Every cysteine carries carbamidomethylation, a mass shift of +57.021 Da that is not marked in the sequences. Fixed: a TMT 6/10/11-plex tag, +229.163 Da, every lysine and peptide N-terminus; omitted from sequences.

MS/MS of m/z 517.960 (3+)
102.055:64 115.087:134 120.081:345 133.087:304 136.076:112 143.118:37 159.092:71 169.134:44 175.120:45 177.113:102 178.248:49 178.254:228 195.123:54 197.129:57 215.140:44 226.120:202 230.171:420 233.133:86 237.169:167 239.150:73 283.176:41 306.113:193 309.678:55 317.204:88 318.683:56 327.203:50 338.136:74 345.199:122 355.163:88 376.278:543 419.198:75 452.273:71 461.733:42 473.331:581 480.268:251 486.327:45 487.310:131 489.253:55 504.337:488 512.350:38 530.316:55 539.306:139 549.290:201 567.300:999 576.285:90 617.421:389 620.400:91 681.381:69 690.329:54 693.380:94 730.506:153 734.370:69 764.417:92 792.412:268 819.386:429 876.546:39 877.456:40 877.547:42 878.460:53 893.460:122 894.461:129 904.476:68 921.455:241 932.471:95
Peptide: N(+0.98)GSSWGIFPK
ID confidence: 0.99
Modifications: deamidation on N1
Formula: C67[13C]8H112N14[15N]2O19
Calculated mass: 1550.8499 Da
Bond coverage: 7 of 9
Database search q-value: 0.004
Source protein: PhoH family protein (Dhaf_3602, B8FQT2)
Protein's organism: Desulfitobacterium hafniense
Residues whose order the peaks leave open: G2-S3, W5-G6
Ions assigned:
- 376.28: y(1)
- 473.33: y(2)
- 237.17: y(2)^2
- 620.40: y(3)
- 345.20: b(1)
- 489.25: b(3)
- 576.29: b(4)
- 819.39: b(6)
- 932.47: b(7)
- 317.20: a(1)
- 904.48: a(7)
- 120.08: imm. F
- 159.09: imm. W
- 230.17: cleaved tag

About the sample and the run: Taxon: Desulfitobacterium hafniense DCB-2. The protein sample was treated with trypsin for digestion. Peptides were fragmented with HCD and the spectra were recorded on Orbitrap Fusion Lumos.